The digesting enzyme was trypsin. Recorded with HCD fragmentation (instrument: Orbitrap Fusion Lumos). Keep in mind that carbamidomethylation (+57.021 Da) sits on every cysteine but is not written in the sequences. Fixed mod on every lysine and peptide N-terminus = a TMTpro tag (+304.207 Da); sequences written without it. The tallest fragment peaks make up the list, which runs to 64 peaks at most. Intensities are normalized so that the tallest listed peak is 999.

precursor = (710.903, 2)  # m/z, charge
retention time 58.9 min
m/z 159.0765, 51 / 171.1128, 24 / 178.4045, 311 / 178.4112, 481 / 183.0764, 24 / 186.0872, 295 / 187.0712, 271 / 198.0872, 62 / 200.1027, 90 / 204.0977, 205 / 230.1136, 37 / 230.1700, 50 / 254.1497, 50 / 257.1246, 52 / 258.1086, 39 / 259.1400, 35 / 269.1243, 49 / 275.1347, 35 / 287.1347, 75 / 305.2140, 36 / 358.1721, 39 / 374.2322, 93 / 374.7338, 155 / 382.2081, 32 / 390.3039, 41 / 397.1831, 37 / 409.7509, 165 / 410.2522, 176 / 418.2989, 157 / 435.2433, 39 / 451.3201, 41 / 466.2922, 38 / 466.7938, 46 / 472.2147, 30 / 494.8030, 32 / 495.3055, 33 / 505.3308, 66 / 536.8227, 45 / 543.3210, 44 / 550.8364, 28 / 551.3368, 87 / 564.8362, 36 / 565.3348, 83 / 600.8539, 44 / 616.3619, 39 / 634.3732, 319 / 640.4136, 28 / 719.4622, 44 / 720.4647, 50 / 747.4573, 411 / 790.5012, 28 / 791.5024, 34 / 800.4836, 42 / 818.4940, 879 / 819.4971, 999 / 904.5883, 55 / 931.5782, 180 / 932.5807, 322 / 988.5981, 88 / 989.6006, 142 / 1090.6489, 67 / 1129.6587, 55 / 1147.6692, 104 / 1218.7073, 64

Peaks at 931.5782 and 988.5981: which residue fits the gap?
The match is glycine (G): gap 57.0199, residue mass 57.0215.

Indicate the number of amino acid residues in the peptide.
Residues: 12.

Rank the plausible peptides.
LSELALGTGAQG
Match confidence: 0.99

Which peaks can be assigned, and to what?
| m/z | ion |
|---|---|
| 186.0872 | y2-H2O |
| 187.0712 | y2-NH3 |
| 204.0977 | y2 |
| 230.1136 | internal TGA |
| 257.1246 | y3-H2O |
| 258.1086 | y3-NH3 |
| 275.1347 | y3 |
| 287.1347 | internal GTGA |
| 305.2140 | intact tag |
| 358.1721 | internal TGAQ |
| 390.3039 | a1 |
| 418.2989 | b1 |
| 472.2147 | y6-H2O |
| 505.3308 | b2 |
| 616.3619 | b3-H2O |
| 634.3732 | b3 |
| 719.4622 | a4 |
| 747.4573 | b4 |
| 790.5012 | a5 |
| 800.4836 | b5-H2O |
| 818.4940 | b5 |
| 931.5782 | b6 |
| 988.5981 | b7 |

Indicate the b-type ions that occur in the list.
b1, b2, b3, b4, b5, b6 and b7.

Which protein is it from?
[F-actin]-monooxygenase MICAL1 (MICAL1, Q8TDZ2), residues 1056 to 1067.

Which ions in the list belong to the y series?
y2 and y3.